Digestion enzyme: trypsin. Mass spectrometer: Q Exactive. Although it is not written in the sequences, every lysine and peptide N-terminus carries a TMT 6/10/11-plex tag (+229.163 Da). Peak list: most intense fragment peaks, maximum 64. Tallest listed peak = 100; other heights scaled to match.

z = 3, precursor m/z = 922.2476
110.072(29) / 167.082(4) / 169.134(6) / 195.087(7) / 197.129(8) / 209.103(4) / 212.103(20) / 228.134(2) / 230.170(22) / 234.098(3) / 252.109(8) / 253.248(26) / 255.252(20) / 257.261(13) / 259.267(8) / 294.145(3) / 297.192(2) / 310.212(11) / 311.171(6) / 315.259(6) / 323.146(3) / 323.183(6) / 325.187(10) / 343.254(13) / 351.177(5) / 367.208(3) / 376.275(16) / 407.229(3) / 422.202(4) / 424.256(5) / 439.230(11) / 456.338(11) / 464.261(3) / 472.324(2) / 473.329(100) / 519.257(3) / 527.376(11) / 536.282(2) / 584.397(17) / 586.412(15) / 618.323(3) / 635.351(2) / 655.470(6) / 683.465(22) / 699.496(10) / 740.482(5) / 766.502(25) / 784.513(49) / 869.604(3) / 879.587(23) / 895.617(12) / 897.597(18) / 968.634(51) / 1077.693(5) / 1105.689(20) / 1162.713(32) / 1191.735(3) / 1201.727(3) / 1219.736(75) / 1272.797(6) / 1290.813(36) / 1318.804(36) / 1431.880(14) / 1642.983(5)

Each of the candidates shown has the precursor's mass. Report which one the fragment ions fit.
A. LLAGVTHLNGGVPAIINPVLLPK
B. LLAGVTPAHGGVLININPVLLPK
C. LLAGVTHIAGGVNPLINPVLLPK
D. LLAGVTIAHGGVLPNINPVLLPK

The answer is D, LLAGVTIAHGGVLPNINPVLLPK. Count the b and y ions that match: 12 for A, 12 for B, 16 for C and 19 for D.

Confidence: secure
Peak labels:
m/z 110.072: immonium H
m/z 169.134: int PV-CO
m/z 195.087: int HG
m/z 197.129: int PV
m/z 209.103: int AH
m/z 212.103: int PN
m/z 228.134: int NI
m/z 230.170: intact tag
m/z 252.109: int HGG
m/z 310.212: int VLP
m/z 311.171: int NPV
m/z 315.259: a1
m/z 323.146: int AHGG
m/z 325.187: int LPN
m/z 343.254: b1
m/z 351.177: int HGGV
m/z 376.275: y1
m/z 424.256: int VLPN
m/z 439.230: int PNIN
m/z 456.338: b2
m/z 473.329: y2
m/z 527.376: b3
m/z 536.282: int PNINP
m/z 584.397: b4
m/z 586.412: y3
m/z 635.351: int PNINPV
m/z 655.470: a5
m/z 683.465: b5
m/z 699.496: y4
m/z 766.502: b6-H2O
m/z 784.513: b6
m/z 869.604: a7
m/z 879.587: b7-H2O
m/z 895.617: y6
m/z 897.597: b7
m/z 968.634: b8
m/z 1077.693: a9
m/z 1105.689: b9
m/z 1162.713: b10
m/z 1191.735: a11
m/z 1201.727: b11-H2O
m/z 1219.736: b11
m/z 1290.813: a12
m/z 1318.804: b12
m/z 1431.880: b13
m/z 1642.983: b15